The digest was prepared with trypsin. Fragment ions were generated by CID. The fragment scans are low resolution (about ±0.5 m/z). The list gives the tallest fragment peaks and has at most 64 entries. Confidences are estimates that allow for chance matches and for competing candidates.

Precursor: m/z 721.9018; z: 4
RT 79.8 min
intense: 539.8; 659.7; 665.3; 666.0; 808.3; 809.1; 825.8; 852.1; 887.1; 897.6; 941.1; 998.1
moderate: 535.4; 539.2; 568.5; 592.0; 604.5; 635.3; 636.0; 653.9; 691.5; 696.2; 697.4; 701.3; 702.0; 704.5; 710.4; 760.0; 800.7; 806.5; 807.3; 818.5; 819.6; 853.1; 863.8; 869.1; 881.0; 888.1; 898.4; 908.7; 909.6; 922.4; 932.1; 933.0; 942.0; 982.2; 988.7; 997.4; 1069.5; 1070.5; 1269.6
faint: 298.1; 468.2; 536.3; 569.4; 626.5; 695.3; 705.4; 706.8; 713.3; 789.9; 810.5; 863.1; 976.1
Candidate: IIALGPTGAQFLSPVIVEIPHFASH[Carbamidomethyl]GR
P(correct): 0.40
Alternative assignments: IIALGPTGAQFLSPVIVEIPH[Carbamidomethyl]FASHGR - 0.30
Precursor neutral mass: 2883.578 Da
Fragment ions (first sequence): y15^2 852.1, y14^2 808.3, y23^3 825.8, y9^2 or y14^3 539.8, y25^3 887.1, y15^3 568.5, y22^3 806.5, b13^2 635.3, y12^2 710.4, y16^2 908.7, y11^2 653.9, y10^2 604.5, y17^2 982.2, b11 1069.5, b10 922.4, y13^2 760.0, b13 1269.6, b16^2 789.9, y6-H2O 713.3, b3 298.1, b5 468.2, b13-H2O^2 626.5